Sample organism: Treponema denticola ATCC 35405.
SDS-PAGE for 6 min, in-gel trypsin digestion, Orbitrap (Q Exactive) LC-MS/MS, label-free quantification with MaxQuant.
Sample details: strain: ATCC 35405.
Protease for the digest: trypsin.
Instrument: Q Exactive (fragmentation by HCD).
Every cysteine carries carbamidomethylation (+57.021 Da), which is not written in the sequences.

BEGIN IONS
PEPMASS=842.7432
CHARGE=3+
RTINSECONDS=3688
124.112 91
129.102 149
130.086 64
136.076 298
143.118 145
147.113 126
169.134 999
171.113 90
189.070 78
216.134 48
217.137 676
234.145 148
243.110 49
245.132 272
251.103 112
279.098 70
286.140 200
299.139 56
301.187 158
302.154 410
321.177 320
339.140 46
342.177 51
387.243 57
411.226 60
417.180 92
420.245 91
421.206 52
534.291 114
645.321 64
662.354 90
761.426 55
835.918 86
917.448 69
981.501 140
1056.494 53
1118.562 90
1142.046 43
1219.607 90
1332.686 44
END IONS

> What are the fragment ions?
147.11 y1 +K; 234.15 y2 +S; 321.18 y3 +S; 420.25 y4 +V; 534.29 y5 +N; 662.35 y6 +Q; 981.50 y9 +GYV; 1118.56 y10 +H; 1219.61 y11 +T; 1332.69 y12 +L; 835.92 y16^2; 917.45 y17^2 +Y; 1056.49 y19^2 +DY; 245.13 b2 +LM; 302.15 b3 +G; 129.10 y1-H2O; 130.09 y1-NH3; 216.13 y2-H2O; 645.32 y6-NH3; 217.14 a2; 143.12 internal GL-CO; 171.11 internal GL; 189.07 internal MG; 243.11 internal QN; 251.10 internal YS; 279.10 internal DY; 286.14 internal GLD; 339.14 internal SGGH; 342.18 internal VQN; 417.18 internal MGLD; 136.08 immonium Y

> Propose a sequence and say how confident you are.
1. LMGLDYYSGGHLTHGYVQNVSSK (0.99)

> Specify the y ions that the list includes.
y1, y2, y3, y4, y5, y6, y9, y10, y11, y12, y16, y17 and y19.